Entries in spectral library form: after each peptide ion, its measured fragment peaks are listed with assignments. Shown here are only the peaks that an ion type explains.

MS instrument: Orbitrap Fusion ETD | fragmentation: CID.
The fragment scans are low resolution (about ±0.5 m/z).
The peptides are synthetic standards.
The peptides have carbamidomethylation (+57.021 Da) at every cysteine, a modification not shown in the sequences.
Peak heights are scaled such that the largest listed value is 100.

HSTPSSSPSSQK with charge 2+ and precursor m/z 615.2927
225.1 6 b2+
326.2 3 b3+
537.8 9 y11-H2O++
546.3 5 y5+
547.1 2 y5+ isotope
579.0 11 b6-H2O+
579.9 3 b6-H2O+ isotope
597.4 77 b6+
598.3 9 b6+ isotope
606.2 100 precursor-H2O++
633.0 8 y6+
666.2 2 b7-H2O+
904.3 36 y9+
905.3 7 y9+ isotope
987.5 5 y10-H2O+
1005.4 19 y10+
1006.5 3 y10+ isotope
1083.4 4 b11+
1092.4 7 y11+
1093.5 3 y11+ isotope
Reliability: almost certain

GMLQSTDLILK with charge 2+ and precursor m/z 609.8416
189.0 6 b2+
242.1 12 y2-H2O+
260.0 15 y2+
302.1 16 b3+
373.2 12 y3+
430.1 18 b4+
431.2 2 b4+ isotope
459.2 8 y8++
469.2 2 y4-NH3+
486.3 5 y4+
506.8 17 y9-H2O++
515.9 100 y9++
517.2 12 b5+
518.2 4 b5+ isotope
600.6 68 precursor-H2O++
601.3 40 y5+
618.2 2 b6+
702.3 23 y6+
703.4 4 y6+ isotope
733.3 4 b7+
771.4 3 y7-H2O+
789.4 81 y7+
790.3 13 y7+ isotope
828.3 3 b8-H2O+
846.3 6 b8+
899.5 5 y8-H2O+
900.5 9 y8-NH3+
901.5 2 y8-NH3+ isotope
917.4 51 y8+
918.4 12 y8+ isotope
941.3 5 b9-H2O+
959.4 28 b9+
960.5 6 b9+ isotope
1030.5 15 y9+
1031.5 5 y9+ isotope
1055.5 2 b10-NH3+
1072.4 24 b10+
1073.5 5 b10+ isotope
Reliability: almost certain